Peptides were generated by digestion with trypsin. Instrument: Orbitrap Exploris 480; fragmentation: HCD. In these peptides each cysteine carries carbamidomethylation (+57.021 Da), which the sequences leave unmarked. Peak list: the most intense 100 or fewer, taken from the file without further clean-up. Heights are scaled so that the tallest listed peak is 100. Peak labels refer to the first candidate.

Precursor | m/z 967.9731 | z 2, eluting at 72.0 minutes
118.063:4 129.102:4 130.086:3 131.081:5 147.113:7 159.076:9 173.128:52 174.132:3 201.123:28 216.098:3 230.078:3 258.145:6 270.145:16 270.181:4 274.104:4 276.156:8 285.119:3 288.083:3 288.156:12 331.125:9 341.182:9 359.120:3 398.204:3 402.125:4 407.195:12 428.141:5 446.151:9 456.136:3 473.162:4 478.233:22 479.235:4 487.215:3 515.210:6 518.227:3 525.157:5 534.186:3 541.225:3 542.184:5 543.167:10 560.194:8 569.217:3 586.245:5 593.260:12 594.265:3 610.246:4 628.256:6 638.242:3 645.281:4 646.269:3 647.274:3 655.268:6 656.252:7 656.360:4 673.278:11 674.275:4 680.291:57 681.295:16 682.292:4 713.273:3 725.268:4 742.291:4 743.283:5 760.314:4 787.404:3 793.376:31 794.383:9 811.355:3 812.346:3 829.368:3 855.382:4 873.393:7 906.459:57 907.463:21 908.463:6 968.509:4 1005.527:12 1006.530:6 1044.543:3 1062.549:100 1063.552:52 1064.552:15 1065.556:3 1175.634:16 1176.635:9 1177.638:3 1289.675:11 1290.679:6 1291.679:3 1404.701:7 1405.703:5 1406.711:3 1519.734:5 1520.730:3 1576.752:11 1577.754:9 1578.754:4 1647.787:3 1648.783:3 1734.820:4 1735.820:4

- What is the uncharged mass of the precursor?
  With 1.00728 as the proton mass, (m/z − 1.00728) × 2 = 1933.932 Da.

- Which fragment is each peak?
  {"129.102": "y1-18", "130.086": "y1-17", "131.081": "int SA-28", "147.113": "y1", "159.076": "int SA", "173.128": "a2", "174.132": "a2 iso1", "201.123": "b2", "216.098": "int SAG", "230.078": "int DN", "258.145": "y2-18", "270.145": "b3-18", "270.181": "int IGV", "274.104": "int SDA", "276.156": "y2", "288.083": "int GDD", "288.156": "b3", "331.125": "int SAGD", "341.182": "b4-18", "359.120": "int AGDD", "398.204": "b5-18", "402.125": "int GDDN", "407.195": "y3", "478.233": "y4", "479.235": "y4 iso1", "593.260": "y5", "594.265": "y5 iso1", "628.256": "b7-18", "646.269": "b7", "680.291": "y6", "681.295": "y6 iso1", "682.292": "y6 iso2", "743.283": "b8-17", "760.314": "b8", "793.376": "y7", "794.383": "y7 iso1", "855.382": "b9-18", "873.393": "b9", "906.459": "y8", "907.463": "y8 iso1", "908.463": "y8 iso2", "1005.527": "y9", "1006.530": "y9 iso1", "1044.543": "y10-18", "1062.549": "y10", "1063.552": "y10 iso1", "1064.552": "y10 iso2", "1065.556": "y10 iso3", "1175.634": "y11", "1176.635": "y11 iso1", "1177.638": "y11 iso2", "1289.675": "y12", "1290.679": "y12 iso1", "1291.679": "y12 iso2", "1404.701": "y13", "1405.703": "y13 iso1", "1406.711": "y13 iso2", "1519.734": "y14", "1520.730": "y14 iso1", "1576.752": "y15", "1577.754": "y15 iso1", "1578.754": "y15 iso2", "1647.787": "y16", "1648.783": "y16 iso1", "1734.820": "y17", "1735.820": "y17 iso1"}

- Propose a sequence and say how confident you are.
  SISAGDDNIGVLISDAMEK
How sure: very high